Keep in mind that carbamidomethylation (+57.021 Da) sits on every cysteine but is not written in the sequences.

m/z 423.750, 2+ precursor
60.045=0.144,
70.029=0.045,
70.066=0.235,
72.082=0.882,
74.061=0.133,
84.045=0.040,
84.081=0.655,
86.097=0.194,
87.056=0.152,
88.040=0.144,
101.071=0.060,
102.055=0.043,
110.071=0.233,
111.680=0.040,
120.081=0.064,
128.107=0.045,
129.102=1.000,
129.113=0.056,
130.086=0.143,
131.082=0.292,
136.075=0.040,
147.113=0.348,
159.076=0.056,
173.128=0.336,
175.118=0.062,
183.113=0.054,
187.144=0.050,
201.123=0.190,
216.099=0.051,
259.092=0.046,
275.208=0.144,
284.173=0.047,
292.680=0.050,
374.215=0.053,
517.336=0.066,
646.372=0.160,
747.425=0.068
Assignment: VTEEIKK
Reliability: confident, 99%
Alternatives: none
Calculated monoisotopic mass: 845.4858 Da
Matched intensity: 71%
Backbone bonds with an ion: 5 of 6
Order not fixed by the main ion series: E4-I5
Peak annotations: V immonium at 72.082; T immonium at 74.061; E-H2O immonium at 84.045; K-NH3 immonium at 84.081; L/I immonium at 86.097; E immonium at 102.055; y1-H2O at 129.102; y1-NH3 at 130.086; y1 at 147.113; a2 at 173.128; b2-H2O at 183.113; b2 at 201.123; internal EE at 259.092; y2 at 275.208; y6++ at 374.215; y4 at 517.336; y5 at 646.372; y6 at 747.425

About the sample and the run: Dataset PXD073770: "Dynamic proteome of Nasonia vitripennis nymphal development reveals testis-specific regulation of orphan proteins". The sample was taken from Nasonia vitripennis. Cleavage enzyme: trypsin. The measurements were made on Q Exactive HF.